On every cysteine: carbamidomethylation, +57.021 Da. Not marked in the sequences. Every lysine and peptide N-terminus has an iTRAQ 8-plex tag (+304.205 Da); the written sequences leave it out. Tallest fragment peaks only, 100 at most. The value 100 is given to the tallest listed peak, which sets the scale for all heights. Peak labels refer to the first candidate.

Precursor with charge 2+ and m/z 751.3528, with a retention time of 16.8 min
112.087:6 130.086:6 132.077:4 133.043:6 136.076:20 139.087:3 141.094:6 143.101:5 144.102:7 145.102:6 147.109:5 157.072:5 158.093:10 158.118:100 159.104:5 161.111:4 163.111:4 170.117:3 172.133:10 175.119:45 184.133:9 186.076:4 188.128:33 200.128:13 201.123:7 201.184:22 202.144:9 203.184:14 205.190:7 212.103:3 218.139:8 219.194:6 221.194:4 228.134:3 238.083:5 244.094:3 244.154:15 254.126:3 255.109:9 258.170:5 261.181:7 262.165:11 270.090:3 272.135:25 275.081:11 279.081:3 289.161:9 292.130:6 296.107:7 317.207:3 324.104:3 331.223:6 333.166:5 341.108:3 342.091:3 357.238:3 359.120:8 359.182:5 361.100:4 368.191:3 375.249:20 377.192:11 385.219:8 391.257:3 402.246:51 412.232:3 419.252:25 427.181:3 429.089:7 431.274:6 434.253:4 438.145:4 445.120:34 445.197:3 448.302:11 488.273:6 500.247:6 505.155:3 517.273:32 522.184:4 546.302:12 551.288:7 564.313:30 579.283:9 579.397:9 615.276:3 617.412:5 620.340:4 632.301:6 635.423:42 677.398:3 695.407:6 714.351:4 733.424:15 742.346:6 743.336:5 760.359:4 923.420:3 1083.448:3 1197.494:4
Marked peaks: 175.119 is y1, 289.161 is y2, 402.246 is y3, 517.273 is y4, 632.301 is y5, 760.359 is y6, 923.420 is y7, 1083.448 is y8, 419.252 is b1, 579.283 is b2, 742.346 is b3, 158.093 is y1-NH3, 272.135 is y2-NH3, 385.219 is y3-NH3, 500.247 is y4-NH3, 615.276 is y5-NH3, 743.336 is y6-NH3, 391.257 is a1, 551.288 is a2, 714.351 is a3, 359.120 is int. QDD, 522.184 is int. YQDD, 112.087 is immonium R-NH3, 133.043 is immonium C(cam), 136.076 is immonium Y
Call: NCYQDDINR (99%)
PTMs: only the fixed ones
Formula: C54[13C]7H96N19[15N]O22S
Calculated monoisotopic mass: 1500.6934 Da
Error: -1.6 ppm
Matched intensity: 31%
Bonds covered: 8 of 8
Protein match: Ubiquitin carboxyl-terminal hydrolase 8 (Usp8, D3ZN39)
Position in protein: 771-779
Precursor neutral mass: 1500.691 Da
Stretches of unproven order: none

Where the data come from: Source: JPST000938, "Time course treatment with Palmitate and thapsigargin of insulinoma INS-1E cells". organism=Rattus rattus. The sample: material: INS-1E insulinoma cells; strain: INS-1E. The sample was digested using trypsin. Tandem mass spectra were obtained on LTQ Orbitrap Velos by means of HCD fragmentation.